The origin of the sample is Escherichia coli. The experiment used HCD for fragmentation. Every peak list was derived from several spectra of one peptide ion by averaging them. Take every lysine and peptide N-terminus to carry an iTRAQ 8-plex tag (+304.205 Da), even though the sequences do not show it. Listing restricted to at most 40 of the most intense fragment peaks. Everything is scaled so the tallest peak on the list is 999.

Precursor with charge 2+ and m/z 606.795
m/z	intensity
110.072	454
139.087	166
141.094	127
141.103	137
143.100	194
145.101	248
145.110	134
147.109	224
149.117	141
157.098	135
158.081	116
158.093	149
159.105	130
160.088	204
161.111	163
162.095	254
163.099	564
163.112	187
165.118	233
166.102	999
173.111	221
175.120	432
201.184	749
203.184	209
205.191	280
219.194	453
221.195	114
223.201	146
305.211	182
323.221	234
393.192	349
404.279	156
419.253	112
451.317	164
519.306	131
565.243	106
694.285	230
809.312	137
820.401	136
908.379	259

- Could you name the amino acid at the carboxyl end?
  It is arginine (R).

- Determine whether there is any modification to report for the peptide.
  The answer is no.

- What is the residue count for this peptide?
  It contains 8 residues.

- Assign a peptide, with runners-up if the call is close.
  VDEGDMSR, almost certain

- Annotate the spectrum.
  175.120 y1 | 393.192 y3 | 694.285 y6 | 305.211 intact tag | 404.279 b1 | 158.093 y1-NH3 | 809.312 y7 | 820.401 b5 | 519.306 b2 | 565.243 y5

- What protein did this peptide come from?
  Ribonuclease 3 (rnc, P0A7Y0), residues 63 to 70.